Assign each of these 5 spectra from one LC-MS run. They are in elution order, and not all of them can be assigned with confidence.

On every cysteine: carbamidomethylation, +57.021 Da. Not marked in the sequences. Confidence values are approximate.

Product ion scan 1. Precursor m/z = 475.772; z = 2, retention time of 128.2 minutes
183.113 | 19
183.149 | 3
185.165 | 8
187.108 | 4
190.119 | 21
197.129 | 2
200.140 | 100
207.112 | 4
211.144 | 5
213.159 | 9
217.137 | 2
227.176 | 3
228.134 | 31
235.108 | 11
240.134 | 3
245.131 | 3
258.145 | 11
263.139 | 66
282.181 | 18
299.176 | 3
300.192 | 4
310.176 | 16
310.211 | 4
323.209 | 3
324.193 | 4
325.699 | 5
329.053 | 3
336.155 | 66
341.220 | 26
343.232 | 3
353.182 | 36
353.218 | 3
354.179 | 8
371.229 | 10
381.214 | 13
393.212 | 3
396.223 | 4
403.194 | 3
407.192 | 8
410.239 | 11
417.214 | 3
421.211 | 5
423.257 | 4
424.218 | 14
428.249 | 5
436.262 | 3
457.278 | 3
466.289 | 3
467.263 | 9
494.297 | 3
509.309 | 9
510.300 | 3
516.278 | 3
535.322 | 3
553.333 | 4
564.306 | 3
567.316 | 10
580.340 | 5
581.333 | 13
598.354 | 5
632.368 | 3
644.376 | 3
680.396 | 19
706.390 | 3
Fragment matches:
- 680.396: y6
- 310.176: y2
- 581.333: y5
- 381.214: y3
- 467.263: precursor-NH3²⁺
- 494.297: y4
- 564.306: y5-NH3
Suggested sequence: (+43.01)-RAVSIAYK (0.90)
Elemental formula: C42H71N13O12
Matched intensity: 11%

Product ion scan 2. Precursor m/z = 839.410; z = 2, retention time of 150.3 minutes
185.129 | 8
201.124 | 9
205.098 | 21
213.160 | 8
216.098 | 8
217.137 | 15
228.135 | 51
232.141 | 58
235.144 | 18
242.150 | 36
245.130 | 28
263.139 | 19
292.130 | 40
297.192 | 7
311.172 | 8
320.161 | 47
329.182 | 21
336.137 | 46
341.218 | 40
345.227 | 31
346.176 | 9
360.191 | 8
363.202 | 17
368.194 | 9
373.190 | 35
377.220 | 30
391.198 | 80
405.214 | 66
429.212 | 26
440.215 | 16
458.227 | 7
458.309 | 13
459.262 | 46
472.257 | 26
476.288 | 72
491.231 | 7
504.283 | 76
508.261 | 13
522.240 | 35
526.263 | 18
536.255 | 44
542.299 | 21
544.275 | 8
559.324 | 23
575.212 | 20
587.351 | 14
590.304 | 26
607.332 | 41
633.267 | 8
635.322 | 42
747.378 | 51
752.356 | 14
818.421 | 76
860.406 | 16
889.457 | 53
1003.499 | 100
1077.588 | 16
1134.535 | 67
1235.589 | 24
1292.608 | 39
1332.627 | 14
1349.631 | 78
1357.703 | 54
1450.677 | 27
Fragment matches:
- 1003.499: y9
- 1349.631: y13
- 818.421: y7
- 1134.535: y10
- 232.141: y2
- 889.457: y8
- 747.378: y6
- 228.135: b2
- 1292.608: y12
- 345.227: y3
- 1450.677: y14
- 1235.589: y11
- 329.182: b3
- 526.263: b6-H2O
- 752.356: y15-H2O²⁺
- 587.351: y5
- 458.309: y4
- 368.194: b4-H2O
- 311.172: b3-H2O
- 544.275: b6
- 216.098: int TGG
Suggested sequence: (+43.01)-LATGGTMNAACELLGR (0.99)
Elemental formula: C67H116N22O24S2
Matched intensity: 38%
From protein: Adenine phosphoribosyltransferase (APRT, P07741)

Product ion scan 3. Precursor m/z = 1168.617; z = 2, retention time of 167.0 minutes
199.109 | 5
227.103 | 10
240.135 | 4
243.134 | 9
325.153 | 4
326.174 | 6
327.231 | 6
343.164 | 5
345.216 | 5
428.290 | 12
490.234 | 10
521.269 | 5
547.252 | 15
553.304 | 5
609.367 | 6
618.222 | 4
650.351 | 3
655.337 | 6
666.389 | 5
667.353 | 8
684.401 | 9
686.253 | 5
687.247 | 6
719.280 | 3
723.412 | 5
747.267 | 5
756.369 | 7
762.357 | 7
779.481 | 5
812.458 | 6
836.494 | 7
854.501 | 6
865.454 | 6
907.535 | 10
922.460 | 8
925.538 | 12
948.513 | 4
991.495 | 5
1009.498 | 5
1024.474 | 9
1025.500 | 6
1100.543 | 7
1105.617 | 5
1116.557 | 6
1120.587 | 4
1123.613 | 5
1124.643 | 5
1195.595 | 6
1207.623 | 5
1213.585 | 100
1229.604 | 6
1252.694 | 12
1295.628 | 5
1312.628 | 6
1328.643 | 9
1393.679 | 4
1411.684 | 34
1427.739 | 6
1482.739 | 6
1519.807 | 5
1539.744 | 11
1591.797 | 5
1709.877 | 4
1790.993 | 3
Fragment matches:
- 1213.585: y12
- 1411.684: y14
- 547.252: y5
- 925.538: b10
- 1539.744: y16
- 490.234: y4
- 907.535: b10-H2O
- 684.401: b7
- 243.134: b2
- 836.494: b9-H2O
- 1482.739: y15
- 854.501: b9
- 1195.595: y12-H2O
- 609.367: b6-H2O
- 1105.617: b12-H2O
- 666.389: b7-H2O
- 343.164: int GPTS
- 199.109: int PT
- 779.481: b8-H2O
- 1709.877: y18
- 1393.679: y14-H2O
Suggested sequence: LELASLGLGAPTPPSGLSQGPTSW (0.90)
Elemental formula: C105H166N26O34
Matched intensity: 52%
From protein: TSC22 domain family protein 4 (TSC22D4, Q9Y3Q8)

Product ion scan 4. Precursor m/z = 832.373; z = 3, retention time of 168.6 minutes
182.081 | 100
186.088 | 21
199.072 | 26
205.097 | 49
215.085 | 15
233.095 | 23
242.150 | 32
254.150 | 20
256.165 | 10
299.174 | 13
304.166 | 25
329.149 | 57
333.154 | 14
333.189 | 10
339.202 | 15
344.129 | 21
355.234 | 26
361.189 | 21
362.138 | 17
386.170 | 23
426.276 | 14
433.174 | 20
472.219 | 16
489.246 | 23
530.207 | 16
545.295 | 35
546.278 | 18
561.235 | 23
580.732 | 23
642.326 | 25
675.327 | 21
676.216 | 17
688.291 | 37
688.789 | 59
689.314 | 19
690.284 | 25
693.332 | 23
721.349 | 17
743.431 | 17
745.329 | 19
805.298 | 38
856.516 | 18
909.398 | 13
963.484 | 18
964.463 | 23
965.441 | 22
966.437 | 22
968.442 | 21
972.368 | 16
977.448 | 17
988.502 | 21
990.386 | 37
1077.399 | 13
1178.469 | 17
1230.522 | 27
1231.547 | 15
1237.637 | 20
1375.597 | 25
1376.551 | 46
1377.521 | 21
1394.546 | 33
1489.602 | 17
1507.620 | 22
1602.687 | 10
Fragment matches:
- 182.081: y1
- 329.149: y2
- 205.097: a2
- 805.298: b7
- 990.386: b9
- 1394.546: b13
- 304.166: int FGV
- 690.284: b6
- 386.170: y3
- 561.235: b5
- 233.095: b2
- 1507.620: b14
- 186.088: int GQ
- 344.129: b3-H2O
- 361.189: int FGVG
- 1377.521: b13-NH3
- 433.174: b4
- 1489.602: b14-H2O
- 362.138: b3
- 1178.469: b11
- 972.368: b9-H2O
- 215.085: b2-H2O
- 333.154: int GQF
- 1602.687: b15-H2O
Suggested sequence: MTEAQEDGQSTSELIGQFGVGFY via the M+1 peak (0.55); MTEAQEDGQSTSELIGQ(+0.98)FGVGFY (0.35)
From protein: Endoplasmin (HSP90B1, P14625)

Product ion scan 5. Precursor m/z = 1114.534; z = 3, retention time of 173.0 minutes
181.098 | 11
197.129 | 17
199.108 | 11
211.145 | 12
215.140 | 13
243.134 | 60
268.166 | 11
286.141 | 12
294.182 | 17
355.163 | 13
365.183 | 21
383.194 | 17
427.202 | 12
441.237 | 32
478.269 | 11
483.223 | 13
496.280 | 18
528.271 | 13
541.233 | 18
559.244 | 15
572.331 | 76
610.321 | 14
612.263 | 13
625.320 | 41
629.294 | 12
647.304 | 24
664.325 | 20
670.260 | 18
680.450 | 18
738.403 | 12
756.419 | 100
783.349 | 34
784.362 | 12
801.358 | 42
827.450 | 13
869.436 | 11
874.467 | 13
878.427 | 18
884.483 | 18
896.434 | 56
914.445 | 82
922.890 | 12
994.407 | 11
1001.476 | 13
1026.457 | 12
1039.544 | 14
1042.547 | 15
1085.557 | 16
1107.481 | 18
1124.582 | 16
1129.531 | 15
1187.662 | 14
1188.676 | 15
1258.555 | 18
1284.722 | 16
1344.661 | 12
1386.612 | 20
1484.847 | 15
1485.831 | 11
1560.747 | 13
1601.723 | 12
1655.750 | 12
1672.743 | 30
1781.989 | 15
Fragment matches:
- 756.419: y7
- 914.445: b9
- 572.331: y5
- 243.134: y2-H2O
- 896.434: b9-H2O
- 801.358: b8
- 625.320: int PSPTLE
- 783.349: b8-H2O
- 441.237: int PTLE
- 647.304: int PLGYSE
- 884.483: y9
- 541.233: b6-H2O
- 670.260: b7-H2O
- 496.280: int PSPTL
- 197.129: int TL-H2O
- 383.194: int PSPT
- 1124.582: b11
- 1042.547: y11
- 559.244: b6
- 483.223: int PEQQ
- 1560.747: b15
- 355.163: int PEQ
- 215.140: int TL
- 827.450: y8
- 612.263: int PEQQE
- 738.403: y7-H2O
- 1344.661: b13
- 211.145: int LP
- 286.141: int LGD
- 181.098: int PT-H2O
- 268.166: int PLG
- 199.108: int PT
Suggested sequence: EGSLGDELLPLGYSEPEQQEGASAGAPSPTLEL (0.90)
Elemental formula: C144H225N35O56
Matched intensity: 64%
From protein: BTB/POZ domain-containing protein KCTD12 (KCTD12, Q96CX2)

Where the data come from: The sample originates from Homo sapiens. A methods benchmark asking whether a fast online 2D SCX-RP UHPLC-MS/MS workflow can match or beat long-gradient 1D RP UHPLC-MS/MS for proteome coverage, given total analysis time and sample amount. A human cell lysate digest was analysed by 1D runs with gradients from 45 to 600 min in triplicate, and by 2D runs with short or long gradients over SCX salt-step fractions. Fragment ions were generated by HCD.